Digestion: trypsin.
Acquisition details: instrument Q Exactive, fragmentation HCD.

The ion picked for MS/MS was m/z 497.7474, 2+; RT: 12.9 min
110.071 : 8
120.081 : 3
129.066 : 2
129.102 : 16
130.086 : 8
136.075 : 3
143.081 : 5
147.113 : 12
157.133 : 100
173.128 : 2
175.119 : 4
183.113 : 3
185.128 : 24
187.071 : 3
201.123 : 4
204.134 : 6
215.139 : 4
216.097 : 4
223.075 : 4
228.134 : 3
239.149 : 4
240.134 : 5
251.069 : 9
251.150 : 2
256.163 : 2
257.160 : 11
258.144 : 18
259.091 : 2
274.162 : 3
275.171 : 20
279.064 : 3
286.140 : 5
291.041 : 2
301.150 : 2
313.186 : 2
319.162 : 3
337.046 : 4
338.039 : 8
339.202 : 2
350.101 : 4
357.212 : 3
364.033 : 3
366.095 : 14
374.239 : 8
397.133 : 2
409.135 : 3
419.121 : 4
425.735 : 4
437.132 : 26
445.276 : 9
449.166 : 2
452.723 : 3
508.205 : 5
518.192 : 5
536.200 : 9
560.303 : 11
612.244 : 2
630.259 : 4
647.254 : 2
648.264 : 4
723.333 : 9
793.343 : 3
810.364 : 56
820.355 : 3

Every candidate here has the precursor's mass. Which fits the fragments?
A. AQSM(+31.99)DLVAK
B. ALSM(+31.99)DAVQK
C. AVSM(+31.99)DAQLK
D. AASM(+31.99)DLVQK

Best fit: B
Match counts for b and y ions: 1 for A, 8 for B, 3 for C and 4 for D.

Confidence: 0.90
Peak annotations: 147.113: y(1), 275.171: y(2), 374.239: y(3), 445.276: y(4), 560.303: y(5), 723.333: y(6), 810.364: y(7), 185.128: b(2), 129.102: y(1)-H2O, 130.086: y(1)-NH3, 257.160: y(2)-H2O, 258.144: y(2)-NH3, 357.212: y(3)-NH3, 793.343: y(7)-NH3, 157.133: a(2), 173.128: int(LS-CO), 183.113: int(LS-H2O), 187.071: int(DA), 201.123: int(LS), 223.075: int(SM(+31.99)-CO), 228.134: int(VQ), 251.069: int(SM(+31.99)), 279.064: int(M(+31.99)D), 286.140: int(DAV), 350.101: int(M(+31.99)DA), 366.095: int(SM(+31.99)D), 437.132: int(SM(+31.99)DA), 449.166: int(M(+31.99)DAV)